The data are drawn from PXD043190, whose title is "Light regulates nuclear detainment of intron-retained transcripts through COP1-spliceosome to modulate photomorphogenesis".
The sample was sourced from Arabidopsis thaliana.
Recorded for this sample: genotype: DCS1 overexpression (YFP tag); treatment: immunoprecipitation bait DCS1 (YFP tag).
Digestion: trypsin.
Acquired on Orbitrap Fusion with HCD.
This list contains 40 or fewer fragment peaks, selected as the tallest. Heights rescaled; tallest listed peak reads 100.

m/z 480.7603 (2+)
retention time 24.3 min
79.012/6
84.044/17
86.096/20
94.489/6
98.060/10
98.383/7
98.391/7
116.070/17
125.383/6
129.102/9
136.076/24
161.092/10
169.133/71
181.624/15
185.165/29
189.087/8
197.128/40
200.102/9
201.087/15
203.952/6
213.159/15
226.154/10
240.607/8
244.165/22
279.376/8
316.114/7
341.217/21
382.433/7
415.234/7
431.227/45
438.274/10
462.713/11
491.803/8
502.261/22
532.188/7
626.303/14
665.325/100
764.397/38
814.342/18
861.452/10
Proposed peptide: VPVYSGNPK
Posterior probability: 0.99
Elemental formula: C44H69N11O13 | Mass error: -1.6 ppm | Intensity explained: 55% | Bond coverage: 6 of 8 | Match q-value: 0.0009
What each peak is: y_1-H2O 129.10 | imm Y 136.08 | a_2 169.13 | b_2 197.13 | y_2-H2O 226.15 | y_2 244.17 | y_4 415.23 | y_8^2 431.23 | y_5 502.26 | y_6 665.33 | y_7 764.40 | y_8 861.45